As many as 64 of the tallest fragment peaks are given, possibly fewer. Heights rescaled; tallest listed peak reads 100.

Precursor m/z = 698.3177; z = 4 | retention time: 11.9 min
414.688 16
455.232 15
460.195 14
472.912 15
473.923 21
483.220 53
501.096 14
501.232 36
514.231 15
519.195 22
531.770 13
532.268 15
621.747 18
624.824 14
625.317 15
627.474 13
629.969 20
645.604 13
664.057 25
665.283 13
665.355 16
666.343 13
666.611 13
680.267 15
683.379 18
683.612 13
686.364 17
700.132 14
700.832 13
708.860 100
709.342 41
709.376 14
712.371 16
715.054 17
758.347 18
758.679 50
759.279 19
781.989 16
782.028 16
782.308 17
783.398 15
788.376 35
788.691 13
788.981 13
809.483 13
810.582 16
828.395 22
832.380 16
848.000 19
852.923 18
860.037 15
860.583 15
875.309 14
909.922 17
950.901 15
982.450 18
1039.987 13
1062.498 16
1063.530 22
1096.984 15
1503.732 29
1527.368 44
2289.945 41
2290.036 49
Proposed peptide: NVDTAPDN(deam)GSGGSNSPASVPHYPQQHR
Reliability: 0.55
Also possible: NVDTAPDNGSGGSN(deam)SPASVPHYPQQHR 0.10
Neutral mass: 2789.242 Da
What each peak is for the leading candidate: y12+++ at 472.912, b5-H2O at 483.220, b5 at 501.232, y8++ at 531.770, y8++ 13C at 532.268, y10++ at 624.824, y5 at 665.355, y12++ at 708.860, y6 at 828.395, y15++ at 852.923, y17++ at 909.922, y21++ at 1096.984, y13 at 1503.732, y22 at 2290.036

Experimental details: The proteins were cleaved with trypsin. Fragmentation was carried out by CID, with autoflex as the instrument.